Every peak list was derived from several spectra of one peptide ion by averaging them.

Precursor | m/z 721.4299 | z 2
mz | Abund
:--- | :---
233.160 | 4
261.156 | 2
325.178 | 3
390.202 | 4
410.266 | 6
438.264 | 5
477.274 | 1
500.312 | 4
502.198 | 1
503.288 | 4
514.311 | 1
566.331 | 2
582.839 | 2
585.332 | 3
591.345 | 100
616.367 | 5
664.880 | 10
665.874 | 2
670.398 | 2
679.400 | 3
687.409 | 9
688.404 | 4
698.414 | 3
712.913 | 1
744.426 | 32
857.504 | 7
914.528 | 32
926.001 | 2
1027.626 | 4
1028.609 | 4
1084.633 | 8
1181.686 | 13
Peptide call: LFPGIGLGALLSGAR
Conf.: 99%
Mods: none | Chemical formula: C67H112N18O17 | Calculated monoisotopic mass: 1440.8453 Da | Explained intensity: 91%
Assigned peaks:
233.16: a2
261.16: b2
325.18: PGIG internal
390.20: y4
438.26: PGIGL internal
503.29: y5
514.31: y11++
582.84: y13-NH3++
585.33: b6
591.35: y13++
616.37: y6
664.88: y14++
687.41: y7
688.40: y7 isotope
698.41: b7
712.91: prec-NH3++
744.43: y8
857.50: y9
914.53: y10
1027.63: y11
1084.63: y12
1181.69: y13

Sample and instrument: Derived from Zea mays. Acquired with CID fragmentation.